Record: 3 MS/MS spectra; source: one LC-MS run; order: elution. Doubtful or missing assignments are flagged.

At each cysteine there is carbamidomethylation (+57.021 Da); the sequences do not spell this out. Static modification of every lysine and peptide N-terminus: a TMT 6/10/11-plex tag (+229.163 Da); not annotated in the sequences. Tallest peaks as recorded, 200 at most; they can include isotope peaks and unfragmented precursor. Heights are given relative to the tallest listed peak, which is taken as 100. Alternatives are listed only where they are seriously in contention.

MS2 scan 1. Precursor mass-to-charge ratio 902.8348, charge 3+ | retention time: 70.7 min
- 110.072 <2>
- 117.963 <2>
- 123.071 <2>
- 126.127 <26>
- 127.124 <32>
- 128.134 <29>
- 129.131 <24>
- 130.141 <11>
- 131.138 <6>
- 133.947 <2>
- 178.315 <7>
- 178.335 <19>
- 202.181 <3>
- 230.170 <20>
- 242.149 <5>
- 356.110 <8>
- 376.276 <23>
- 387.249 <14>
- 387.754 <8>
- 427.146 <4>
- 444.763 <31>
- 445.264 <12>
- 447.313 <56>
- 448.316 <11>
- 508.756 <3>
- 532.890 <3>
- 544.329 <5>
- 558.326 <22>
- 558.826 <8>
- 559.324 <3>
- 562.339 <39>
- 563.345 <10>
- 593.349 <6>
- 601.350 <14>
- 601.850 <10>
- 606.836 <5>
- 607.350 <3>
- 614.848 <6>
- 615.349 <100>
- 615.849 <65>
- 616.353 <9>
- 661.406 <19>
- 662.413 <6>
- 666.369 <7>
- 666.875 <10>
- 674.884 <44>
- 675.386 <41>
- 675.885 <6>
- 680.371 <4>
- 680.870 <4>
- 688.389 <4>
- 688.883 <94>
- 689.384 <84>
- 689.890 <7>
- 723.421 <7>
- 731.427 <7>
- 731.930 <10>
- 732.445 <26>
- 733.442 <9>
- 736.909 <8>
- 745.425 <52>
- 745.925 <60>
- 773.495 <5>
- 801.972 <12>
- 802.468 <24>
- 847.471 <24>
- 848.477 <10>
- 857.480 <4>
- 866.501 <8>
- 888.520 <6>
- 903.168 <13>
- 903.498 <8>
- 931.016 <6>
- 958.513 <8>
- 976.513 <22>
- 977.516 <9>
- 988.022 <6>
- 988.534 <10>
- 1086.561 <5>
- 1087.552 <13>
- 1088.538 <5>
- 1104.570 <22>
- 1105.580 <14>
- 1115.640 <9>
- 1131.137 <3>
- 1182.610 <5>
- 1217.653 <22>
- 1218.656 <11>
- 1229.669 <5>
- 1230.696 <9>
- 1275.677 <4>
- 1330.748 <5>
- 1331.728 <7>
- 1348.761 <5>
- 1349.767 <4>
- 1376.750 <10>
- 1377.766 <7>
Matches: none found

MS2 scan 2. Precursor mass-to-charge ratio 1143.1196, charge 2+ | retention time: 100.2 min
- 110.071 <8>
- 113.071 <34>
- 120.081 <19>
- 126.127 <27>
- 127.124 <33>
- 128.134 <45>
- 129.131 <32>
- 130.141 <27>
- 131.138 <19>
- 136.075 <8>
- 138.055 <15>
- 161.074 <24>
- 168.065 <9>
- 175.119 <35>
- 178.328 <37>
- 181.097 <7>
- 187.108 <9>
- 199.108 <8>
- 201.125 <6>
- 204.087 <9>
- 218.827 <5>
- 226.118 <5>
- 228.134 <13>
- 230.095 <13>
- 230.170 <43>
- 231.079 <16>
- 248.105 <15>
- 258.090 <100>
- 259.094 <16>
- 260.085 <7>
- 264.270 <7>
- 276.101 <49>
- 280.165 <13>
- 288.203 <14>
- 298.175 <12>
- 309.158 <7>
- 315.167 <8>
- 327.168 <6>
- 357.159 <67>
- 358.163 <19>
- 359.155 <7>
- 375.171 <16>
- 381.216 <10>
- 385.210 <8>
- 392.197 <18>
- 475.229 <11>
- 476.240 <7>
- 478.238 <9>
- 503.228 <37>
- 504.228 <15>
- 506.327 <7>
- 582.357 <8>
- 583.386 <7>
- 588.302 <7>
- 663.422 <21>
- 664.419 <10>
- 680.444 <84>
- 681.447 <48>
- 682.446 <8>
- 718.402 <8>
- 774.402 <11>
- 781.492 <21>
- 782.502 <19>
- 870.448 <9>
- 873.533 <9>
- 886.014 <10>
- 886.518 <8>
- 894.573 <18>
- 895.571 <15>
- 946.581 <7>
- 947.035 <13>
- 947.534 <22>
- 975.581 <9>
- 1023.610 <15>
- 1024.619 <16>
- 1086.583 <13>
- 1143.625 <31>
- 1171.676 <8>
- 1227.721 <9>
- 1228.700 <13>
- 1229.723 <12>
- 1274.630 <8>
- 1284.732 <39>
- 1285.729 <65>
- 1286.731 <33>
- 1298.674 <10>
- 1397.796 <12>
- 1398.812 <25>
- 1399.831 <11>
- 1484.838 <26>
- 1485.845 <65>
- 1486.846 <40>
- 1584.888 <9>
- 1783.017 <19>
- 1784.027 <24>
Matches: unidentified

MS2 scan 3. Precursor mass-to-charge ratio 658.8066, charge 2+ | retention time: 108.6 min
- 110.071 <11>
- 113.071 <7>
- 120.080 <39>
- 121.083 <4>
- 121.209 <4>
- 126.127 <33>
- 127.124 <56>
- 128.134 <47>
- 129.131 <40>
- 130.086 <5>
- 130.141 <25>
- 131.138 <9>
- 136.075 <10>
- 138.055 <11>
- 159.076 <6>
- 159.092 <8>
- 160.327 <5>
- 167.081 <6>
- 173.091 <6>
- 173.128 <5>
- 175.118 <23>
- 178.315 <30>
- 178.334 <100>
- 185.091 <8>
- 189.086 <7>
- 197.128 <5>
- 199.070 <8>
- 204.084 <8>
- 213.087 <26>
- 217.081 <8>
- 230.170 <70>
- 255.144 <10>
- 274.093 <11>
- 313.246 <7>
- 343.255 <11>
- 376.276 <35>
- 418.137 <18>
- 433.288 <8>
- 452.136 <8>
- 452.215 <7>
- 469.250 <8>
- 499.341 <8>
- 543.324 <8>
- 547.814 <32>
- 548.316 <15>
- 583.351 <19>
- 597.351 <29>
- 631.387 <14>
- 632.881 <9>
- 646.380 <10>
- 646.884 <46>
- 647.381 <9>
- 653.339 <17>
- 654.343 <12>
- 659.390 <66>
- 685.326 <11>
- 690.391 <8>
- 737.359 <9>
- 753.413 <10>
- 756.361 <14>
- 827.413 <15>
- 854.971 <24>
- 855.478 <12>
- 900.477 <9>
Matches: no reliable match

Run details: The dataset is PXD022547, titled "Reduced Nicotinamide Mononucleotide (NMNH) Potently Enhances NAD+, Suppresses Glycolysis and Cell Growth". Species sampled: Homo sapiens. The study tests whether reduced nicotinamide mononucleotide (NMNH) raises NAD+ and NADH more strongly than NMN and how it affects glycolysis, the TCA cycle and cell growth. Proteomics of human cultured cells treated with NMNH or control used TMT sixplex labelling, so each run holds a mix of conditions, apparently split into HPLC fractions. The sample: material: cultured cells. The protease here was trypsin. Peptides were fragmented with HCD and the spectra were recorded on Orbitrap Fusion Lumos.